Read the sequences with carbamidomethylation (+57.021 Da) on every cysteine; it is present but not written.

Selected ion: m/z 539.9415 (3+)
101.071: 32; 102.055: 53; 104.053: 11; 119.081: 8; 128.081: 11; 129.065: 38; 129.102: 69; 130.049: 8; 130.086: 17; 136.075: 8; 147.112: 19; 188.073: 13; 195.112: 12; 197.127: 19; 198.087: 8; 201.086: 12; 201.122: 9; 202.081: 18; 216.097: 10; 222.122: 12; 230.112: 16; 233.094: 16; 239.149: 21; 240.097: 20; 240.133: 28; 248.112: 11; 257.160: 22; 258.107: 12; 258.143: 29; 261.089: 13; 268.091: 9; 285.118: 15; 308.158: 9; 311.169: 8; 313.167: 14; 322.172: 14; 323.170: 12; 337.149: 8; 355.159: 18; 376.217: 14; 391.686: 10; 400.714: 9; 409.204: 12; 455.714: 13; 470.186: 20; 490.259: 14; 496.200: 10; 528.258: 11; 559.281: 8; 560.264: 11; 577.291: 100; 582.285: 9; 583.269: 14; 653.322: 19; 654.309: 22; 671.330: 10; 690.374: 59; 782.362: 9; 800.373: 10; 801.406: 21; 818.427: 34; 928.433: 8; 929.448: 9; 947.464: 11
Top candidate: QKDDLAEQLSNTQK
ID confidence: near certain
Chemical formula: C66H112N20O27 | Calculated mass: 1616.8006 Da | Precursor mass error: +1.3 ppm | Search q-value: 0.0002 | Neutral mass: 1616.803 Da | Order not shown by the fragments: Q1-K2, D3-A6, T12-Q13
Fragment ions: [(101.071, "a1"), (102.055, "immonium E"), (129.102, "y1-H2O"), (130.086, "y1-NH3"), (147.112, "y1"), (198.087, "NT-H2O internal"), (201.086, "AE internal"), (201.122, "LS internal"), (202.081, "SN internal"), (216.097, "NT internal"), (230.112, "TQ internal"), (239.149, "b2-H2O"), (240.097, "EQ-H2O internal"), (240.133, "b2-NH3"), (257.160, "b2"), (258.107, "EQ internal"), (258.143, "y2-NH3"), (355.159, "b3-NH3"), (376.217, "y3"), (391.686, "b7-H2O++"), (400.714, "y7-H2O++"), (455.714, "b8-H2O++"), (470.186, "b4-NH3"), (490.259, "y4"), (559.281, "y5-H2O"), (560.264, "y5-NH3"), (577.291, "y5"), (582.285, "b5-H2O"), (583.269, "b5-NH3"), (653.322, "b6-H2O"), (654.309, "b6-NH3"), (671.330, "b6"), (690.374, "y6"), (782.362, "b7-H2O"), (800.373, "b7"), (801.406, "y7-NH3"), (818.427, "y7"), (928.433, "b8"), (947.464, "y8")]

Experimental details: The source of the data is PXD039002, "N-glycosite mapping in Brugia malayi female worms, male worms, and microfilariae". The sample material stems from Brugia malayi. Sample details: material: whole worms; time: adult female; treatment: PNGase F deglycosylation in 18O water; extract: total tryptic peptides (no enrichment). enzyme=trypsin. Instrument: Q Exactive, HCD.